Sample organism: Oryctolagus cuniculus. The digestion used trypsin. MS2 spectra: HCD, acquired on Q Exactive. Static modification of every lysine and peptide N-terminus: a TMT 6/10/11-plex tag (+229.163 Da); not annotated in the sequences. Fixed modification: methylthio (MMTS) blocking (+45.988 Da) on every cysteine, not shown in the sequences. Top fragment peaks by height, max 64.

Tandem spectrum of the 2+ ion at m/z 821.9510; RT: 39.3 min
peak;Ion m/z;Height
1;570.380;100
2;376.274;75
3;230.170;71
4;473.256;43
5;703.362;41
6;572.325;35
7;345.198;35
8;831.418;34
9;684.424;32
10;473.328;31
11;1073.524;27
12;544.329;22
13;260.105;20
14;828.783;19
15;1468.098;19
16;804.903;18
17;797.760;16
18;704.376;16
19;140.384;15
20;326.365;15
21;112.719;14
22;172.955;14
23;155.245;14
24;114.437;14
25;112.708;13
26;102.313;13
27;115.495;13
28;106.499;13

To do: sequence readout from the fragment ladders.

The precursor ion at m/z 821.9510 carries charge 2+, so its neutral mass is 1641.887 Da.

y series, C-terminal residue first, counted from water plus a proton (19.018):
y1 376.274: +357.256 = K(+229.16)
y2 473.328: +97.054 = P
y3 570.380: +97.052 = P
y4 684.424: +114.044 = N
From the last y ion to the intact peptide (MH+): 958.47 = a stretch of undetermined residues

Stepping through the b ions from the N-terminus, beginning from a proton (1.007):
b1 345.198: +344.191 = D with the terminal +229.16
b2 473.256: +128.058 = Q
b3 572.325: +99.069 = V
b4 703.362: +131.037 = M
b5 831.418: +128.056 = Q
b7 1073.524: +242.106 = a gap consistent with N + Q
End of the b ladder to MH+ - H2O: 551.36 = a stretch of undetermined residues

Across the two ladders, b 831.418 to the complement of y 684.424: 128.06 = Q

The matching peptide is DQVMQQNPPK; 1641.891 Da is its calculated mass.

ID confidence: very strong
Annotated peaks: {"230.170": "cleaved tag", "260.105": "MQ internal", "345.198": "b1", "376.274": "y1", "473.256": "b2", "473.328": "y2", "544.329": "a3", "570.380": "y3", "572.325": "b3", "684.424": "y4", "703.362": "b4", "831.418": "b5", "1073.524": "b7"}